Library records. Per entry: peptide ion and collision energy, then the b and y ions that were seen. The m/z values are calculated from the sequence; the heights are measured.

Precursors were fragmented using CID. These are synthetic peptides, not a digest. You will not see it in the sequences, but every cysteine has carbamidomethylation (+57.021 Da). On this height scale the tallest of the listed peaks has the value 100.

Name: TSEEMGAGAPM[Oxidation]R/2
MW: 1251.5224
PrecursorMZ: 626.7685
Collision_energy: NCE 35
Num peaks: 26
175.119 1 y1+
189.087 1 b2+
309.655 1 y6++
318.130 3 b3+
322.154 1 y2+
338.166 1 y7++
419.207 100 y3+
447.172 11 b4+
468.207 1 y9++
490.244 28 y4+
532.729 16 y10++
547.266 76 y5+
576.245 4 y11++
578.213 21 b5+
618.303 33 y6+
635.234 2 b6+
675.324 64 y7+
706.271 27 b7+
763.293 13 b8+
806.365 27 y8+
834.330 58 b9+
931.383 1 b10+
935.407 12 y9+
1064.450 4 y10+
1078.418 4 b11+
1151.482 1 y11+

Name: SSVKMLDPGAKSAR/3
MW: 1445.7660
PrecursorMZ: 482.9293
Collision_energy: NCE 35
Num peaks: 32
175.071 1 b2+
175.119 1 y1+
231.145 1 y4++
246.156 1 y2+
266.664 1 y5++
267.141 1 b5++
274.140 1 b3+
295.174 1 y6++
333.188 1 y3+
343.701 100 y7++
381.197 1 b7++
401.214 1 y8++
402.235 1 b4+
457.756 1 y9++
458.234 1 b9++
461.283 1 y4+
493.752 1 b10++
523.277 1 y10++
532.320 1 y5+
533.275 1 b5+
587.324 1 y11++
589.342 1 y6+
601.316 1 b12++
636.834 1 b13++
636.858 1 y12++
646.359 1 b6+
680.374 1 y13++
686.394 1 y7+
761.386 27 b7+
801.421 1 y8+
915.460 1 b9+
986.498 1 b10+

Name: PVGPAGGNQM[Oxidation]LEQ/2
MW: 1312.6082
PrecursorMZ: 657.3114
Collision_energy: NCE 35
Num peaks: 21
197.128 1 b2+
254.150 3 b3+
276.119 14 y2+
351.203 1 b4+
389.203 11 y3+
422.240 22 b5+
479.261 4 b6+
536.238 19 y4+
536.283 19 b7+
650.326 3 b8+
664.297 2 y5+
778.340 18 y6+
778.384 18 b9+
835.361 5 y7+
892.383 20 y8+
925.420 31 b10+
963.420 1 y9+
1038.504 58 b11+
1060.473 6 y10+
1117.494 2 y11+
1167.546 100 b12+

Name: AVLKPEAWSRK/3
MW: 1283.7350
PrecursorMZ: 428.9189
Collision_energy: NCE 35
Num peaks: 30
147.113 1 y1+
152.111 1 y2++
171.113 9 b2+
195.627 1 y3++
255.176 1 b5++
284.197 1 b3+
288.666 4 y4++
303.214 1 y2+
319.697 1 b6++
324.185 21 y5++
355.216 1 b7++
388.706 1 y6++
390.246 8 y3+
412.292 1 b4+
437.233 12 y7++
448.255 1 b8++
501.280 14 y8++
509.345 1 b5+
557.822 100 y9++
569.822 2 b10++
576.325 4 y4+
607.356 8 y10++
638.387 7 b6+
647.362 2 y5+
709.424 4 b7+
776.405 1 y6+
873.458 9 y7+
895.504 1 b8+
982.536 1 b9+
1001.553 1 y8+

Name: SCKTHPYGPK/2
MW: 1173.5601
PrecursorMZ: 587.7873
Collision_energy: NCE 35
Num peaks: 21
244.166 6 y2+
248.070 25 b2+
301.187 10 y3+
356.166 1 b6++
376.165 14 b3+
400.208 1 y7++
464.250 46 y4+
464.256 46 y8++
466.208 3 b8++
477.213 21 b4+
514.735 6 b9++
544.271 24 y9++
561.303 100 y5+
614.271 31 b5+
698.362 34 y6+
711.324 3 b6+
799.410 99 y7+
874.388 17 b7+
927.505 35 y8+
931.409 11 b8+
1028.462 2 b9+

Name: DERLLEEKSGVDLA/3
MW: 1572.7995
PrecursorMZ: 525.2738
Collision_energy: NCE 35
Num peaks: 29
201.093 2 b3++
203.139 2 y2+
245.077 1 b2+
314.177 1 b5++
318.166 1 y3+
345.195 1 y7++
378.698 3 b6++
401.178 1 b3+
409.716 1 y8++
417.234 1 y4+
443.219 3 b7++
474.238 1 y9++
474.256 1 y5+
514.262 2 b4+
550.783 1 b9++
561.288 1 y6+
579.293 1 b10++
587.322 1 y11++
627.346 3 b5+
628.828 6 b11++
665.372 1 y12++
686.341 64 b12++
689.383 1 y7+
742.883 100 b13++
756.389 2 b6+
818.425 1 y8+
885.431 2 b7+
947.468 1 y9+
1013.526 1 b8+

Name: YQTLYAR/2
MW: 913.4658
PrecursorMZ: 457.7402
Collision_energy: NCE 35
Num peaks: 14
175.119 2 y1+
246.156 2 y2+
261.655 1 y4++
292.129 49 b2+
312.179 1 y5++
376.208 2 y6++
393.177 5 b3+
409.219 9 y3+
506.261 2 b4+
522.303 12 y4+
623.351 100 y5+
669.324 1 b5+
740.361 1 b6+
751.410 1 y6+

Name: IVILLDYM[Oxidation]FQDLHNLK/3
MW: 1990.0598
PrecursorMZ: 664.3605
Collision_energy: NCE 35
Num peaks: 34
213.160 10 b2+
256.153 1 y4++
260.197 1 y2+
312.695 1 y5++
326.244 7 b3+
370.208 1 y6++
374.240 1 y3+
434.238 1 y7++
439.328 6 b4+
507.772 1 y8++
511.299 1 y4+
552.412 5 b5+
581.290 2 y9++
624.383 1 y5+
667.439 1 b6+
720.335 11 y11++
739.410 1 y6+
776.877 27 y12++
809.421 1 b13++
830.502 1 b7+
833.419 55 y13++
866.442 1 b14++
867.468 1 y7+
889.961 100 y14++
922.984 1 b15++
939.495 8 y15++
977.538 1 b8+
1014.537 1 y8+
1124.606 1 b9+
1161.572 1 y9+
1252.665 1 b10+
1324.635 1 y10+
1367.692 1 b11+
1480.776 1 b12+

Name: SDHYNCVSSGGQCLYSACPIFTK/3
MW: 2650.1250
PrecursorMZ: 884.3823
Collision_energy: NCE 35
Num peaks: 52
248.160 1 y2+
303.186 9 y5++
340.125 3 b3+
383.202 4 y6++
389.135 1 b6++
395.229 12 y3+
462.236 1 y8++
482.185 2 b8++
503.188 3 b4+
508.313 3 y4+
543.768 5 y9++
554.212 3 b10++
582.722 3 b11++
600.310 2 y10++
605.366 37 y5+
617.231 7 b5+
646.752 5 b12++
680.325 5 y11++
726.767 21 b13++
744.355 5 y12++
765.396 48 y6+
772.865 6 y13++
777.262 26 b6+
783.309 100 b14++
801.376 16 y14++
836.433 29 y7+
864.841 22 b15++
876.331 15 b7+
888.408 1 y16++
908.357 10 b16++
923.466 45 y8+
937.942 7 y17++
943.875 13 b17++
963.362 13 b8+
1023.891 17 b18++
1050.395 5 b9+
1074.979 4 y19++
1086.529 48 y9+
1107.416 7 b10+
1128.959 33 b20++
1156.511 2 y20++
1164.438 4 b11+
1199.613 17 y10+
1202.493 23 b21++
1282.554 1 y22++
1292.496 9 b12+
1359.644 13 y11+
1452.527 1 b13+
1487.702 1 y12+
1544.724 1 y13+
1565.611 2 b14+
1688.777 1 y15+

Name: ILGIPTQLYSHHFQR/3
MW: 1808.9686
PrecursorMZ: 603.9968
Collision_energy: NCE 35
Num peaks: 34
175.119 1 y1+
227.175 7 b2+
284.197 7 b3+
294.156 1 y4++
303.178 1 y2+
362.686 1 y5++
397.281 7 b4+
406.202 1 y6++
450.246 1 y3+
487.733 1 y7++
494.334 1 b5+
544.275 1 y8++
587.305 1 y4+
595.381 2 b6+
608.305 1 y9++
612.343 1 b11++
658.828 1 y10++
680.872 1 b12++
707.355 100 y11++
723.440 1 b7+
724.364 1 y5+
754.406 1 b13++
763.897 2 y12++
792.408 93 y13++
811.396 1 y6+
818.436 1 b14++
836.524 1 b8+
848.950 7 y14++
974.459 1 y7+
999.587 1 b9+
1086.619 1 b10+
1087.543 1 y8+
1215.602 1 y9+
1316.649 1 y10+

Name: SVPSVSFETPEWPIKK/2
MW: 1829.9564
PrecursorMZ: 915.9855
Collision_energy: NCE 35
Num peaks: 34
275.208 1 y2+
284.160 1 b3+
371.193 1 b4+
388.292 1 y3+
470.261 1 b5+
485.345 5 y4+
557.293 1 b6+
564.308 1 y9++
637.843 1 y10++
671.424 5 y5+
681.359 1 y11++
704.361 1 b7+
730.893 3 y12++
774.409 1 y13++
800.466 1 y6+
822.935 100 y14++
833.404 1 b8+
842.933 4 b15++
872.469 3 y15++
897.519 10 y7+
934.452 1 b9+
998.567 6 y8+
1031.504 1 b10+
1127.609 5 y9+
1160.547 3 b11+
1274.678 4 y10+
1346.626 3 b12+
1361.710 9 y11+
1443.679 1 b13+
1460.778 1 y12+
1547.810 1 y13+
1556.763 1 b14+
1644.863 2 y14+
1684.858 1 b15+

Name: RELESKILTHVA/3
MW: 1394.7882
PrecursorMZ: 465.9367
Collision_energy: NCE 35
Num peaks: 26
189.123 7 y2+
200.121 1 b3++
214.119 1 y4++
264.642 1 b4++
270.661 1 y5++
286.151 2 b2+
308.158 1 b5++
326.182 4 y3+
327.203 5 y6++
372.206 2 b6++
391.250 3 y7++
399.235 3 b3+
427.230 34 y4+
428.748 9 b7++
434.766 49 y8++
485.290 3 b8++
528.278 55 b4+
535.814 4 b9++
540.314 18 y5+
604.343 100 b10++
615.310 10 b5+
620.351 1 y11++
653.398 19 y6+
743.405 13 b6+
868.525 1 y8+
1110.652 1 y10+

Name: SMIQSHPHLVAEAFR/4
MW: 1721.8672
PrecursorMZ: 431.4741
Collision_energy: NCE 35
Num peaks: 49
161.597 1 y2++
175.119 1 y1+
197.116 1 y3++
219.080 4 b2+
261.637 1 y4++
297.156 1 y5++
306.813 1 b8+++
322.187 2 y2+
332.164 1 b3+
342.660 1 b6++
344.508 1 b9+++
346.690 1 y6++
347.194 1 y9+++
377.531 5 b10+++
393.224 4 y3+
401.210 3 b11+++
403.232 1 y7++
421.891 1 y11+++
444.224 1 b12+++
459.716 2 b8++
460.222 1 b4+
464.577 3 y12+++
467.903 1 b13+++
471.761 1 y8++
502.272 100 y13+++
516.258 6 b9++
520.288 3 y9++
522.267 3 y4+
545.952 10 y14+++
547.254 1 b5+
565.792 4 b10++
588.817 1 y10++
593.304 6 y5+
601.311 3 b11++
632.333 4 y11++
665.832 3 b12++
684.313 1 b6+
692.373 1 y6+
696.363 1 y12++
701.351 1 b13++
752.905 1 y13++
781.366 1 b7+
805.457 1 y7+
818.425 1 y14++
918.425 1 b8+
942.516 1 y8+
1031.509 1 b9+
1039.568 1 y9+
1130.578 1 b10+

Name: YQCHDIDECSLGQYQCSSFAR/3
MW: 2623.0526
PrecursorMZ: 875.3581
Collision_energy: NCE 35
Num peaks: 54
246.156 1 y2+
284.148 1 y5++
292.129 5 b2+
295.113 1 b4++
364.163 1 y6++
393.224 13 y3+
409.169 1 b6++
428.193 6 y7++
452.160 2 b3+
480.257 19 y4+
509.724 16 y8++
531.203 4 b8++
567.289 37 y5+
573.753 6 y9++
589.219 3 b4+
602.264 26 y10++
611.219 6 b9++
654.735 10 b10++
658.806 22 y11++
702.322 43 y12++
704.246 11 b5+
711.277 35 b11++
727.319 71 y6+
739.787 19 b12++
782.338 21 y13++
803.817 74 b13++
817.330 18 b6+
846.859 19 y14++
855.378 79 y7+
885.348 14 b14++
904.372 9 y15++
932.357 15 b7+
949.378 45 b15++
960.914 3 y16++
1018.428 100 y17++
1018.441 100 y8+
1029.393 27 b16++
1061.399 20 b8+
1072.909 22 b17++
1116.425 19 b18++
1146.500 24 y9+
1166.973 5 y19++
1189.959 20 b19++
1203.521 84 y10+
1221.430 16 b9+
1225.478 27 b20++
1308.462 9 b10+
1316.605 8 y11+
1403.637 8 y12+
1421.546 20 b11+
1478.568 9 b12+
1563.668 1 y13+
1606.626 5 b13+
1769.689 3 b14+